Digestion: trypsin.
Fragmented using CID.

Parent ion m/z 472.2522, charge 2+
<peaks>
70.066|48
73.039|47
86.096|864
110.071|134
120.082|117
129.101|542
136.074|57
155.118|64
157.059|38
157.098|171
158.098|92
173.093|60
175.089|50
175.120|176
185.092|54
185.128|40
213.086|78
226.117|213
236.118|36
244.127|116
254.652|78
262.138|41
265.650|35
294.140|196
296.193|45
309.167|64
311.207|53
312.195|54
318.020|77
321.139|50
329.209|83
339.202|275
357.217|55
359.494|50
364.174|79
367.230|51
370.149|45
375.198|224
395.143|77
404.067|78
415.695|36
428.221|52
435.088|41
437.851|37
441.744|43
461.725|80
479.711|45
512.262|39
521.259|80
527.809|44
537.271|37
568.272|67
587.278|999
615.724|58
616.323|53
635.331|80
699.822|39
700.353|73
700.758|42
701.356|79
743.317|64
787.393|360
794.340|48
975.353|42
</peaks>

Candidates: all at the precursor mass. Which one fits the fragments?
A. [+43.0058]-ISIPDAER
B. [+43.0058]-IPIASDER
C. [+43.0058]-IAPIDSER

Option A. Matched b and y ions stand at 9 for A, 4 for B and 3 for C.

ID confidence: high, 85%
Ions assigned: 70.066 imm P | 86.096 imm L/I | 129.101 a1+ | 157.098 b1+ | 175.120 y1+ | 185.092 internal PD-CO | 213.086 internal PD | 226.117 b2-H2O+ | 244.127 b2+ | 294.140 y5++ | 339.202 b3-H2O+ | 357.217 b3+ | 375.198 y3+ | 587.278 y5+ | 700.353 y6+ | 787.393 y7+